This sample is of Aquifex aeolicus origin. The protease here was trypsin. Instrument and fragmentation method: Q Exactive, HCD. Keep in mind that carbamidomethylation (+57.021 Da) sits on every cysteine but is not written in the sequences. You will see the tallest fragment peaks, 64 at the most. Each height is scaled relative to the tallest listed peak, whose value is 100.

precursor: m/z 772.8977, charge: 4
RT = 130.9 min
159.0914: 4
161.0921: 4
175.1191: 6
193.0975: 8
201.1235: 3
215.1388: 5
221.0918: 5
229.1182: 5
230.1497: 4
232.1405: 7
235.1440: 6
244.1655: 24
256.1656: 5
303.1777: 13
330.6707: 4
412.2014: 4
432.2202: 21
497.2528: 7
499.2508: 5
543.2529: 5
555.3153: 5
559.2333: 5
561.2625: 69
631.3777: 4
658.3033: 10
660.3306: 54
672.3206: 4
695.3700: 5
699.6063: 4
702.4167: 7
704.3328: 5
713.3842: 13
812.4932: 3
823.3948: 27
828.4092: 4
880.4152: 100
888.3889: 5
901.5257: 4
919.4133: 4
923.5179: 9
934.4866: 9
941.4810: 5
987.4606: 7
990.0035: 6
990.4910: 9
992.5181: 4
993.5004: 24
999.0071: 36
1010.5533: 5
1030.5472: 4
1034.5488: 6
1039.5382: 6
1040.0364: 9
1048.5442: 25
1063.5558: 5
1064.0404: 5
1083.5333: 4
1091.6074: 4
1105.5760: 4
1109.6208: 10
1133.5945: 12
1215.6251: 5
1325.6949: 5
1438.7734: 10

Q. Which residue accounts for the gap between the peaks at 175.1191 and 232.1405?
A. Spacing 57.0214 -> glycine (G), residue mass 57.0215.

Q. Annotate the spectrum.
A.
175.1191 y1 +R
232.1405 y2 +G
303.1777 y3 +A
432.2202 y4 +E
561.2625 y5 +E
660.3306 y6 +V
330.6707 y6++
823.3948 y7 +Y
412.2014 y7++
880.4152 y8 +G
993.5004 y9 +L
497.2528 y9++
990.4910 y18++
1083.5333 y20++ +SV
215.1388 b2 +LT
555.3153 b5 +KPD
713.3842 b7 +GT
923.5179 b9 +PI
1010.5533 b10 +S
1109.6208 b11 +V
1325.6949 b13 +SE
1438.7734 b14 +L
934.4866 b18++
999.0071 b19++ +E
1048.5442 b20++ +V
1133.5945 b22++ +LG
543.2529 y5-H2O
695.3700 b7-H2O
1091.6074 b11-H2O
990.0035 b19-H2O++
1039.5382 b20-H2O++
193.0975 internal GY-CO
201.1235 internal IS
221.0918 internal GY
229.1182 internal EV
230.1497 internal TK
1040.0364 b20-H2O++ isotope

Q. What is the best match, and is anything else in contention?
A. LTKPDGTPISVSELKEGDEVLGYVEEAGR, probability 0.99
Probable co-eluting peptide: GVVIQGEVGGTYEEQAAETILR [z=3] - b3 256.1656, y5 631.3777, y6 702.4167, y9 1030.5472